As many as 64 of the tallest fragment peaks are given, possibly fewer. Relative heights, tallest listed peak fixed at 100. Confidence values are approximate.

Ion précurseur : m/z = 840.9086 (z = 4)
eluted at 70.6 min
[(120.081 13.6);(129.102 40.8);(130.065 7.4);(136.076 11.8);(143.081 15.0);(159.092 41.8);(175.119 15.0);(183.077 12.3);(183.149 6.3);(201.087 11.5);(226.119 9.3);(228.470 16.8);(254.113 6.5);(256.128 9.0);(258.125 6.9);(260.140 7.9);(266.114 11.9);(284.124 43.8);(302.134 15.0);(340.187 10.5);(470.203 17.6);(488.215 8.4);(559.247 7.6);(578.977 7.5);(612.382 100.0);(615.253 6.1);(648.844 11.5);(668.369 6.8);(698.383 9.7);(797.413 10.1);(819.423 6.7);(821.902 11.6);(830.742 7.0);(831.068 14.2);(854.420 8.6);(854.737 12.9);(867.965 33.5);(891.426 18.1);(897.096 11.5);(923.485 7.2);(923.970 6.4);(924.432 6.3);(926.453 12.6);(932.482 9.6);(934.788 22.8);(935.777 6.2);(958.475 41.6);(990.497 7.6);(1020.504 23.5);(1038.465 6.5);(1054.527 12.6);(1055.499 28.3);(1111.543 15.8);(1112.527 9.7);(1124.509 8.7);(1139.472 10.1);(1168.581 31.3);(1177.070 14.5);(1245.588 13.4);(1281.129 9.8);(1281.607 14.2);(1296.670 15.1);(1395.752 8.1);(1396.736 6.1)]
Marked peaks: 136.076 (imm(Y)); 159.092 (imm(W)); 175.119 (y1); 183.077 (b2-H2O); 201.087 (b2); 258.125 (internal WA); 284.124 (b3-H2O); 302.134 (b3); 340.187 (internal EPL); 470.203 (b4-H2O); 488.215 (b4); 559.247 (b5); 578.977 (y14+++); 648.844 (y10++); 668.369 (y5); 698.383 (y11++); 797.413 (y6); 830.742 (y20+++); 854.420 (y21+++); 867.965 (y14++); 897.096 (y22+++); 923.485 (y15-H2O++); 923.970 (y15-NH3++); 926.453 (y7); 932.482 (y15++); 934.788 (y23+++); 958.475 (y24+++); 990.497 (b9-H2O); 1020.504 (y25+++); 1038.465 (y8-NH3); 1055.499 (y8); 1111.543 (y18++); 1168.581 (y9); 1177.070 (y19++); 1245.588 (y20++); 1281.129 (y21++); 1296.670 (y10); 1395.752 (y11)
Top hit: (+42.01)-ASTWAIQAHMDQDEPLEVKIEEEKYTTR (firm, 99%)
Modifications: acetylation on the N-terminus | Monoisotopic mass: 3359.5980 Da | Explained intensity: 60% | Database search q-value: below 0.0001 | From protein: Zinc finger and SCAN domain-containing protein 12 (ZSCAN12, O43309) | Residues: 2-29 | Organism: Homo sapiens | Order taken from the database: A1-S2, D11-D13, P15-E17, K24-T27

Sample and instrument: Sample species: Homo sapiens. Recorded for this sample: strain: HEK-293T; material: nuclear extract; extract: mNeonGreen-Trap immunoprecipitation. The digesting enzyme was trypsin. Spectra were acquired by HCD fragmentation; the instrument was Orbitrap Exploris 480.